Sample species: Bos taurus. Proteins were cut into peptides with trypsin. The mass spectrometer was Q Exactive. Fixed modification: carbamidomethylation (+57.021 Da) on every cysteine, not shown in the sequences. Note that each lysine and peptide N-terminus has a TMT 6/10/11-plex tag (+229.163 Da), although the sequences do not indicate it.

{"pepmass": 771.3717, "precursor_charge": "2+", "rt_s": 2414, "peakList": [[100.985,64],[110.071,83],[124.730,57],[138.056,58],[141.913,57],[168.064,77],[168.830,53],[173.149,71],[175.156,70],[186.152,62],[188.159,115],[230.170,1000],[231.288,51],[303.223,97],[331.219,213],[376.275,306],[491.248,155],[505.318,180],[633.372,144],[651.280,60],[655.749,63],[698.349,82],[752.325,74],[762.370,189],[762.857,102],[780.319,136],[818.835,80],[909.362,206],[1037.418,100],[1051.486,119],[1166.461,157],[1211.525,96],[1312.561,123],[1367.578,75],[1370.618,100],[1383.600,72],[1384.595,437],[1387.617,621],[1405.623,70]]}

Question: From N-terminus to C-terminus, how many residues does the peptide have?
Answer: 8 residues in total.

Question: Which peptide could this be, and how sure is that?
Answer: {"TCCEEQEK": "99%"}

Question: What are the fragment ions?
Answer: y1 376.275, y2 505.318, y3 633.372, y6 1051.486, y7 1211.525, b1 331.219, b2 491.248, b3 651.280, b4 780.319, b5 909.362, b6 1037.418, b7 1166.461, a1 303.223, a4 752.325, parent-H2O++ 762.370, parent-NH3++ 762.857, intact tag 230.170

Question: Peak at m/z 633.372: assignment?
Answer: The signal at m/z 633.372 is annotated y3: the last 3 residues (QEK), charge 1+.